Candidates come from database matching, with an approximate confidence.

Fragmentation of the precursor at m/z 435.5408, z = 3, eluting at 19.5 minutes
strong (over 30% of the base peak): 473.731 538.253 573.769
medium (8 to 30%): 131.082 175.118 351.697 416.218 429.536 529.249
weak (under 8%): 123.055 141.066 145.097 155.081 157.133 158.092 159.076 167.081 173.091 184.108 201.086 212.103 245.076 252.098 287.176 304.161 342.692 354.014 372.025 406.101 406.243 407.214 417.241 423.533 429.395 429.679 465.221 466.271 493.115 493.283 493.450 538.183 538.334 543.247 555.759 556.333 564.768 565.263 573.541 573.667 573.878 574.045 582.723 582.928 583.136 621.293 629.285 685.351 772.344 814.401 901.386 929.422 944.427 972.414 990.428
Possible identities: {"GTAEDEERLER": 0.99}
Mods: none
Intensity explained: 79%
Bonds covered: 9 of 10
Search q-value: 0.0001
From protein: Carnosine N-methyltransferase (Carnmt1, Q80UY1)
Position in protein: 44-54
Organism: Mus musculus
Stretches of unproven order: G1-T2
Labelled peaks: a2 131.082, b2-18 141.066, int. TA-28 145.097, int. TA-18 155.081, y1-17 158.092, b2 159.076, int. TA 173.091, y1 175.118, int. AE 201.086, b3-18 212.103, int. ED 245.076, y4^2 287.176, y2 304.161, y5-18^2 342.692, y5^2 351.697, y6-18^2 407.214, y6^2 416.218, y3 417.241, prec-18^3 429.536, y7-17^2 465.221, y7^2 473.731, y8-18^2 529.249, y8^2 538.253, y9-18^2 564.768, y9-17^2 565.263, y9^2 573.769, y6-17 814.401, y7-17 929.422

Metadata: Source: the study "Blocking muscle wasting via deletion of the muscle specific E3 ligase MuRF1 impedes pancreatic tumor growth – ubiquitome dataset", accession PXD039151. The analysed material came from Mus musculus. Conditions of this sample: material: tibialis anterior muscle (pooled); extract: diGly (K-ε-GG) ubiquitin remnant peptide enrichment. Proteolysis was carried out with trypsin. Instrument: Orbitrap Fusion Lumos; fragmentation: HCD.